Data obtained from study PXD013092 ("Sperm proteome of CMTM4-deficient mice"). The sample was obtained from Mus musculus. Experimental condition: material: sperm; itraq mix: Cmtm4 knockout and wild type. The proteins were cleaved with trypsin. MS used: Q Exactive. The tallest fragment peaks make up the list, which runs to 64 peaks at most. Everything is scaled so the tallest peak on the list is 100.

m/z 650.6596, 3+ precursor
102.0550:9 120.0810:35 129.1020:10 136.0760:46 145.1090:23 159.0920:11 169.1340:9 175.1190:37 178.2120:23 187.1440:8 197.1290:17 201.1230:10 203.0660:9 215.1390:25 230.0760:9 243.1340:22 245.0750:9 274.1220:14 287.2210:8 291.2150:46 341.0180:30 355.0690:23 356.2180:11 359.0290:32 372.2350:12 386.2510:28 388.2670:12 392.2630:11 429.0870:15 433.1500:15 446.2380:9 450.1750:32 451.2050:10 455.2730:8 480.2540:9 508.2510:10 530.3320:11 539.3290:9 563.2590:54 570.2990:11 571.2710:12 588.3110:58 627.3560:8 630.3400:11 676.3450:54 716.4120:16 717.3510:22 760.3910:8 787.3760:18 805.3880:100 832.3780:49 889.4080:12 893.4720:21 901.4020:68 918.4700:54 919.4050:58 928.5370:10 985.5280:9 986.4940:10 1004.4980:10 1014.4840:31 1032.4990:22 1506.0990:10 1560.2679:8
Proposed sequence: (itraq4)-GLGTDEDSLIEIIC(cam)S(fo)R (fairly high)
Modifications: an iTRAQ 4-plex tag on the N-terminus, carbamidomethylation on C14 and formylation on S15
Calculated mass: 1948.9534 Da
Mass error: +1.9 ppm
Explained intensity: 60%
From protein: Annexin A2 (Anxa2, P07356)
Protein's organism: Mus musculus
Order not shown by the fragments: G1-G3, T4-D5, C14-S15
Identified fragments: y1 (175.1190), y3 (450.1750), y4 (563.2590), y5 (676.3450), y6 (805.3880), y7 (918.4700), b3 (372.2350), b5 (588.3110), b6 (717.3510), b7 (832.3780), b8 (919.4050), b9 (1032.4990), y3-NH3 (433.1500), y6-H2O (787.3760), b4-H2O (455.2730), b5-H2O (570.2990), b8-H2O (901.4020), b9-H2O (1014.4840), a2 (287.2210), a9 (1004.4980), SL internal (201.1230), DS internal (203.0660), IE-CO internal (215.1390), IE internal (243.1340), DE internal (245.0750), IC(cam) internal (274.1220), LIE internal (356.2180), E immonium (102.0550), intact tag (145.1090)